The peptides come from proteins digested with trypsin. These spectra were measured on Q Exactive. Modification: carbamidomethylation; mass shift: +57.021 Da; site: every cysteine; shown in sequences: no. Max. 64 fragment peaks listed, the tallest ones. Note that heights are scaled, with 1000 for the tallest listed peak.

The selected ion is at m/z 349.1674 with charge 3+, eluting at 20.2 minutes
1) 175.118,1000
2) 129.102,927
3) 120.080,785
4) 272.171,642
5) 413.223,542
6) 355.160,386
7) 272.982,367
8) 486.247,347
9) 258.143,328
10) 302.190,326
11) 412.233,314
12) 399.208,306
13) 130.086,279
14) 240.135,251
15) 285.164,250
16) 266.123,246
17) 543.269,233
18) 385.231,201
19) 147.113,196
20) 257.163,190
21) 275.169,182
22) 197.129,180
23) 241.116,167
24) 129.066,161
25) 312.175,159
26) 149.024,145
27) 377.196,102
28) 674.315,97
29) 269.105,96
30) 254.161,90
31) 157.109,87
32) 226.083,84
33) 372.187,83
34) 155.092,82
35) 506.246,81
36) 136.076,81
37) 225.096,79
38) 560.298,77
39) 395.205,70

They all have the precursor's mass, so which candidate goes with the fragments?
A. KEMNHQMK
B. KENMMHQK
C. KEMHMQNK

B, i.e. KENMMHQK. Number of matched b and y ions: 3 for A, 7 for B and 2 for C.

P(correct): 99%
Explained peaks: y1-H2O = 129.102; y1-NH3 = 130.086; y1 = 147.113; b2-H2O = 240.135; b2-NH3 = 241.116; y2-H2O = 257.163; b2 = 258.143; y2 = 275.169; b3-NH3 = 355.160; b3 = 372.187; y3-NH3 = 395.205; y3 = 412.233; y4 = 543.269; y5 = 674.315